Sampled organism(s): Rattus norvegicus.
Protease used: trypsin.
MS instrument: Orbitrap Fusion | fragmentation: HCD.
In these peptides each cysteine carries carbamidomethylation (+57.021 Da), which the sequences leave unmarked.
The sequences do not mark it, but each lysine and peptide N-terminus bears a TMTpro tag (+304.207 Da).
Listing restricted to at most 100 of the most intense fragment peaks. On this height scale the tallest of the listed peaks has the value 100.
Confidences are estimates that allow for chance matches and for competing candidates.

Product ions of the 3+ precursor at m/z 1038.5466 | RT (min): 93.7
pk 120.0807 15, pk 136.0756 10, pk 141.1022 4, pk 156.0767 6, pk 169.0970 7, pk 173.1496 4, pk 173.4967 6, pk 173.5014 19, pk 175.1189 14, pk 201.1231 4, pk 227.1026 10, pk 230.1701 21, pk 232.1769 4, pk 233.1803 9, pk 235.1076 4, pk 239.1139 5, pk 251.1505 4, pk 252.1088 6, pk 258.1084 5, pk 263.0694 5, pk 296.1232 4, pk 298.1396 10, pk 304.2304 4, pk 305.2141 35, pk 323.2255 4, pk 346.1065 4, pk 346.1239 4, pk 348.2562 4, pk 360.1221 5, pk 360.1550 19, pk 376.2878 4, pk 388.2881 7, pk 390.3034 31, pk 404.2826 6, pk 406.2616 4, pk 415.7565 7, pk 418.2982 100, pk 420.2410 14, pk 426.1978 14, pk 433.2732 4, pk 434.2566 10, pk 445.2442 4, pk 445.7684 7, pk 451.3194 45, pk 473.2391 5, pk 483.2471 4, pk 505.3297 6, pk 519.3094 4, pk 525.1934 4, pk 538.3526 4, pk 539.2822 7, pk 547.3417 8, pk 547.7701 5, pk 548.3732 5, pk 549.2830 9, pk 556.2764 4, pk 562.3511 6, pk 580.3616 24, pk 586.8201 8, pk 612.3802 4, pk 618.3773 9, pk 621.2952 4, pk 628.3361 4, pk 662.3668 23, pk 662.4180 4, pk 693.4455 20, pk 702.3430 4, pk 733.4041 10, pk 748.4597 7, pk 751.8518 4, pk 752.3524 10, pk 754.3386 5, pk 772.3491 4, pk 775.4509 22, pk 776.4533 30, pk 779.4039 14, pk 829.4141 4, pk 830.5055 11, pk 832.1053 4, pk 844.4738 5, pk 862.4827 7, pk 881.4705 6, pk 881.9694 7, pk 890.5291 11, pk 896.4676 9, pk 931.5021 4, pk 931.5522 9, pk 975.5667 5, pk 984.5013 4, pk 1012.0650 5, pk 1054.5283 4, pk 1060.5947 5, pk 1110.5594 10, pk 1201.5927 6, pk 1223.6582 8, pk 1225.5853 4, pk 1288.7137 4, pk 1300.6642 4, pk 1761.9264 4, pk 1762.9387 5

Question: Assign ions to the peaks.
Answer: 120.0807 (immonium F); 136.0756 (immonium Y); 298.1396 (int PAE); 305.2141 (whole tag); 360.1550 (int PFD); 390.3034 (a(1)); 415.7565 (y(4)++); 418.2982 (b(1)); 426.1978 (int PAEQ); 451.3194 (y(1)); 473.2391 (int PFDL); 539.2822 (int PAEQL); 562.3511 (y(2)-H2O); 580.3616 (y(2)); 662.4180 (b(3)); 693.4455 (y(3)); 702.3430 (int PAEQLY); 830.5055 (y(4)); 881.4705 (y(12)++); 881.9694 (y(12)++ isotope); 890.5291 (b(5)); 931.5522 (y(5)); 1060.5947 (y(6)); 1223.6582 (y(7)); 1288.7137 (b(9)-CH4SO); 1761.9264 (y(12)); 1762.9387 (y(12) isotope)

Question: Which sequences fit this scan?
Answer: IPFDLM[+15.9949]DTVPAEQLYETHLEK (99%)

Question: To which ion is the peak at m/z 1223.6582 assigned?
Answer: m/z 1223.6582 corresponds to y(7), i.e. the last 7 residues (YETHLEK), charge 1+.

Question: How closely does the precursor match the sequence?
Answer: Since the calculated m/z is 1038.5502, the error works out to -3.5 ppm.

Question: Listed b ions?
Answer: b1, b3 and b5.